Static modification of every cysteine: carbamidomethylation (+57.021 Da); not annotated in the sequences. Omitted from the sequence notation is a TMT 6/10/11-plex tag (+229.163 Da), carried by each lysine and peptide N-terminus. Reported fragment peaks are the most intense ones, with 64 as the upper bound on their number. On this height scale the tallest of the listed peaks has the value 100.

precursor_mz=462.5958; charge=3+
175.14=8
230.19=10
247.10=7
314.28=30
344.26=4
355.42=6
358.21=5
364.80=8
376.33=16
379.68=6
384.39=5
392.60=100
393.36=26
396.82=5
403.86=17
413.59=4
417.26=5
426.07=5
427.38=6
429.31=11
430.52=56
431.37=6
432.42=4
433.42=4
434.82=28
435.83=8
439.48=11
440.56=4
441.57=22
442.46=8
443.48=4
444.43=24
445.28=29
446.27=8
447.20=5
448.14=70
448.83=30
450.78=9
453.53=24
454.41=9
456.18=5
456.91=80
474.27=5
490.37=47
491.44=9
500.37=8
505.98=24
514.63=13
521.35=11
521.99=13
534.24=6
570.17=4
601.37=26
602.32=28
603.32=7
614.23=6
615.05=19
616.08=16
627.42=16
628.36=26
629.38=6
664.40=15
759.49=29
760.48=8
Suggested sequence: QAAQMHNK - 0.99
Formula: C53[13C]8H102N16[15N]2O16S
Theoretical neutral mass: 1384.7651 Da
Protein match: Protein furry homolog-like (FRYL, O94915)
Position in protein: 650-657
Order not fixed by the main ion series: Q1-A2
Ions assigned: y1 376.33 | y2 490.37 | y3 627.42 | y3++ 314.28 | b2 429.31 | b3 500.37 | b4 628.36 | b5 759.49 | b6++ 448.83 | b7++ 505.98 | precursor-H2O+++ 456.91 | y2 isotope 491.44 | b4 isotope 629.38 | b5 isotope 760.48

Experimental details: The sample originates from Homo sapiens. Digestion of the proteins employed trypsin. Fragmentation by CID; spectra measured on Orbitrap Fusion Lumos. Expect fragment mass errors of up to 0.5 m/z.